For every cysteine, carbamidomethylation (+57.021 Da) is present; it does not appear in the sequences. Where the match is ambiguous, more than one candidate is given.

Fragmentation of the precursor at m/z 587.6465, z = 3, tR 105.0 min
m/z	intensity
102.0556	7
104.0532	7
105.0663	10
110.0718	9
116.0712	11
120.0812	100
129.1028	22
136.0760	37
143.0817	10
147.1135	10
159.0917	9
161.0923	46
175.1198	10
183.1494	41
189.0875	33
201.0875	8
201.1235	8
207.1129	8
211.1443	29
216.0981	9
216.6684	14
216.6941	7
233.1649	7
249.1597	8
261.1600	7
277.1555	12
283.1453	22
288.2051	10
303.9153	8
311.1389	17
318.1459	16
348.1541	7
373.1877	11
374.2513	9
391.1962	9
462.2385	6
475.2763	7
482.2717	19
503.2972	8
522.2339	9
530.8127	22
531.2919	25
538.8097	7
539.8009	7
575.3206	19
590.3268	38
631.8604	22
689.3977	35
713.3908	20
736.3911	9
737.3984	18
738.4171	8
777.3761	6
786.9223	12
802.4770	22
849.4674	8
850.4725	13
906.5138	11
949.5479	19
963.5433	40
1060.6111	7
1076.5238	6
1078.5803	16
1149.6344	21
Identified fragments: y1 +K (147.1135), y3 +AR (374.2513), y4 +E (503.2972), y5 +S (590.3268), y6 +V (689.3977), y7 +L (802.4770), y8 +F (949.5479), y8++ (475.2763), y9 +E (1078.5803), y9++ (539.8009), y10 +A (1149.6344), y10++ (575.3206), y11++ +L (631.8604), y12++ +Y (713.3908), y13++ +F (786.9223), b2 +TS (189.0875), y1-H2O (129.1028), y9-NH3++ (531.2919), b3-H2O (318.1459), a2 (161.0923), internal AE (201.0875), internal FL-CO (233.1649), internal YL-CO (249.1597), internal FL (261.1600), internal YL (277.1555), internal FY-CO (283.1453), internal FY (311.1389), internal AEF (348.1541), immonium E (102.0556), immonium F (120.0812), immonium Y (136.0760)
Candidate sequences:
- TSFYLAEFLVSEARK: 0.99
Modified residues: none
Formula: C82H125N19O24
Calculated monoisotopic mass: 1759.9145 Da
Bonds covered: 12 of 14
Protein match: Gamma-glutamyl hydrolase (Ggh, Q9Z0L8)
Location: 266-280
Measured neutral mass: 1759.918 Da

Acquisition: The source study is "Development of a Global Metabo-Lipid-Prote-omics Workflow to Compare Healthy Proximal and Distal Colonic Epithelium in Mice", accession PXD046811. The sample derives from Mus musculus. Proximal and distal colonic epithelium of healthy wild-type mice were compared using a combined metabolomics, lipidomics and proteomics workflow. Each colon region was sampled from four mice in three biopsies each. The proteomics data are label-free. Recorded for this sample: genotype: wild type; health: healthy. The peptides result from digestion with trypsin. Acquisition: HCD on Q Exactive HF-X.